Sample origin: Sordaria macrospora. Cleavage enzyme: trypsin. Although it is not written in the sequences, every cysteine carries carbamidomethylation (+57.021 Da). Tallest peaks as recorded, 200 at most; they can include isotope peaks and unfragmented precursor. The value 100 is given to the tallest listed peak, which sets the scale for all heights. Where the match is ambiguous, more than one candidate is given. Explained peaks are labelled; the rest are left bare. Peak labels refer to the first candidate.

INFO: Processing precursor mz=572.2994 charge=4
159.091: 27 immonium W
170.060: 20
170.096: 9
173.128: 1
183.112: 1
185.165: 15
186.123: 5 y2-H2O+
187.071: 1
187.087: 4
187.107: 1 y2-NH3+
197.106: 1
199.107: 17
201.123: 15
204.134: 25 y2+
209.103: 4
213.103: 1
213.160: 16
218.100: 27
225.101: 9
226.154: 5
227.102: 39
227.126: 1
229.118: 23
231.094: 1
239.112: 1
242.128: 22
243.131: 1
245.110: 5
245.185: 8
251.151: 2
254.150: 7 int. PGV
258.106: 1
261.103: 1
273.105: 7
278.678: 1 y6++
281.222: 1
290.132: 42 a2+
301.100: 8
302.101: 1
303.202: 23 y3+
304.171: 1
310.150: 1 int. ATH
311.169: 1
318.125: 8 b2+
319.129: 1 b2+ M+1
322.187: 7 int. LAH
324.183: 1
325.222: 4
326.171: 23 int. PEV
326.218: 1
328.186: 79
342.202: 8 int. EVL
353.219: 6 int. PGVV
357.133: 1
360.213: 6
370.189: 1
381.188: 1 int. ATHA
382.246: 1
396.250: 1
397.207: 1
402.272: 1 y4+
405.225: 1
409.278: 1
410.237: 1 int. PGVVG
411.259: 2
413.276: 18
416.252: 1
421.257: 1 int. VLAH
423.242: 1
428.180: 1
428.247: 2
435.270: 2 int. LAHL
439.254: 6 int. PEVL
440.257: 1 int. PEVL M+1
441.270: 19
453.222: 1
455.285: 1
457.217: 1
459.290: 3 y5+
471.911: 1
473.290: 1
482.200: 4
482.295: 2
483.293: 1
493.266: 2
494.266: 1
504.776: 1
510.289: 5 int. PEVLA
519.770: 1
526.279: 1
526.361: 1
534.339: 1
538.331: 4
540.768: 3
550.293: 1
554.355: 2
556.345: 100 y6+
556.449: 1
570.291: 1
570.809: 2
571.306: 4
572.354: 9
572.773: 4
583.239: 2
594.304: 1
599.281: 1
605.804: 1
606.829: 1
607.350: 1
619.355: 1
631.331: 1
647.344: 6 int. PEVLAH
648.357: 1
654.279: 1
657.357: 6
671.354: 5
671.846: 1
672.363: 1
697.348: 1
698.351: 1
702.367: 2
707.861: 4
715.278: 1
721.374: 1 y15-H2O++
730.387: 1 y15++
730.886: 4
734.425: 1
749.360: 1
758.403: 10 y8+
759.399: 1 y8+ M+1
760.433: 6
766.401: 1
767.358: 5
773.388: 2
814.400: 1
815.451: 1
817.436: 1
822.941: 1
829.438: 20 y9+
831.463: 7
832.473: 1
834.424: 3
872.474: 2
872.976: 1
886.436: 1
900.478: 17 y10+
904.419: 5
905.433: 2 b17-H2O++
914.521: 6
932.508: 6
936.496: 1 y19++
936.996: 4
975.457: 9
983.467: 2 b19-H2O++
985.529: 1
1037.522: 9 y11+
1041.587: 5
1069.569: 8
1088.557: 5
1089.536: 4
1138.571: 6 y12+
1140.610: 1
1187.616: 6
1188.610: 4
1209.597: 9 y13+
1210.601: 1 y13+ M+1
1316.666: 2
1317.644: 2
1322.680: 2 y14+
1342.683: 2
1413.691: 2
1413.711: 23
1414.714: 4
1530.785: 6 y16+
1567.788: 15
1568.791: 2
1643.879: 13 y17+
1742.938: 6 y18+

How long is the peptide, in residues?
A total of 22 residues.

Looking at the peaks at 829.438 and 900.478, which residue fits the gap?
Gap 71.040: alanine (A), residue mass 71.037.

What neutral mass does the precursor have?
2285.168 Da, i.e. (m/z − 1.00728) × 4.

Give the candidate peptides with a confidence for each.
WMPEVLAHLATHAASDPGVVGK
Estimated confidence: 0.99
Other contenders: none in contention

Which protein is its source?
Uncharacterized protein (SMACR_03336, A0A8S8ZG01), residues 1891 to 1912.

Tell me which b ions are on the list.
b2.

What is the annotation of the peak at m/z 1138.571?
That's y12+ at m/z 1138.571, in other words the last 12 residues (THAASDPGVVGK), charge 1+.

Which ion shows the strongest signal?
What appears at m/z 556.345 is y6+, namely the last 6 residues (PGVVGK), charge 1+.